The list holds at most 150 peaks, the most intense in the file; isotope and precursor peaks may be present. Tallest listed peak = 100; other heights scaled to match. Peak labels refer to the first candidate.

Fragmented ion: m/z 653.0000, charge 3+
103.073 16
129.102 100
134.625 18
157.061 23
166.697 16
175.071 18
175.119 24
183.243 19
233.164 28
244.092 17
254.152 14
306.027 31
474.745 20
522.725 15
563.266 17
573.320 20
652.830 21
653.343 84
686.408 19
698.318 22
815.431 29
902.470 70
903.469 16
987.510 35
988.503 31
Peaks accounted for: 175.12 -> y1 +R; 573.32 -> y5; 686.41 -> y6 +L; 815.43 -> y7 +E; 902.47 -> y8 +S; 698.32 -> b6; 563.27 -> b10-NH3^2; 903.47 -> y8 isotope
Candidates:
1. ERPDAETQKSELGPLMR - probable
Molecular formula: C81H137N25O29S
Calculated monoisotopic mass: 1955.9735 Da
Precursor error: +2.4 ppm
Backbone bonds with an ion: 6 of 16
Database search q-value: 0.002
Protein match: Ubiquitin carboxyl-terminal hydrolase 4 (USP4, Q13107)
Protein positions: 9-25
Measured neutral mass: 1955.978 Da
Order not fixed by the main ion series: E1-E6, T7-K9, G13-M16

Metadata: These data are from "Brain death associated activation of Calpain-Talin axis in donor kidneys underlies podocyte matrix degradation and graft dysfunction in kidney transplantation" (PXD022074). Biological source: Homo sapiens. Recorded for this sample: run type: fraction series; material: kidney cortex biopsy, pooled; fraction: gel slice 07. The proteins had been digested by trypsin. Which instrument? Q Exactive HF.